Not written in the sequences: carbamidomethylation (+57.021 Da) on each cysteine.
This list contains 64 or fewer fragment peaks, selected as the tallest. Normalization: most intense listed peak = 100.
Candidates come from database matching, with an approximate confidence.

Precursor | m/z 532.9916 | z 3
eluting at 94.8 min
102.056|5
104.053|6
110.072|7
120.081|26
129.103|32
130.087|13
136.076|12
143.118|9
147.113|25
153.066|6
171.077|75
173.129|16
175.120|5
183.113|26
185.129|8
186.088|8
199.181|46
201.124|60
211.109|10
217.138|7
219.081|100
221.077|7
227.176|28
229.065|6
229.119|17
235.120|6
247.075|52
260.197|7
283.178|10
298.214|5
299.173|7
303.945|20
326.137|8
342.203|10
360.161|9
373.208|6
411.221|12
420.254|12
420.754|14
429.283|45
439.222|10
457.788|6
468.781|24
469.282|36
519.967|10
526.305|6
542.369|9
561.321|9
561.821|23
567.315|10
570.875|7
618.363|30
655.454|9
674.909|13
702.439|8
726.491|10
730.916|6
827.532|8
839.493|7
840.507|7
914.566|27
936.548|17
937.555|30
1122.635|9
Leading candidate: EVDILISTALIPGKK (0.99)
Mods: none
Elemental formula: C73H129N17O22
Precursor mass error: +2.0 ppm
Cleavages seen: 9 of 14
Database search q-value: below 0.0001
Species: Mus musculus
Measured neutral mass: 1595.953 Da
Peak identities: y1 = 147.113; y4 = 429.283; y5 = 542.369; y6 = 655.454; y7 = 726.491; y8 = 827.532; y9 = 914.566; y9++ = 457.788; y11++ = 570.875; b2 = 229.119; y1-H2O = 129.103; y1-NH3 = 130.087; b2-H2O = 211.109; b3-H2O = 326.137; b4-H2O = 439.222; a1 = 102.056; a2 = 201.124; internal PGK = 283.178; internal ALI = 298.214; internal DIL = 342.203; internal ISTA = 373.208

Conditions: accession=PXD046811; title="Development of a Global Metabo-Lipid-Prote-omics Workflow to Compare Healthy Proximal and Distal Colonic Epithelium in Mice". The sample was sourced from Mus musculus. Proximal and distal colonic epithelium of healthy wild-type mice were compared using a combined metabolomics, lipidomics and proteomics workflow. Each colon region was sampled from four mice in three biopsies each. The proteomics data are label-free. Recorded for this sample: genotype: wild type; health: healthy. Protein cleavage by trypsin. The instrument was Q Exactive HF-X, and the fragmentation method was HCD.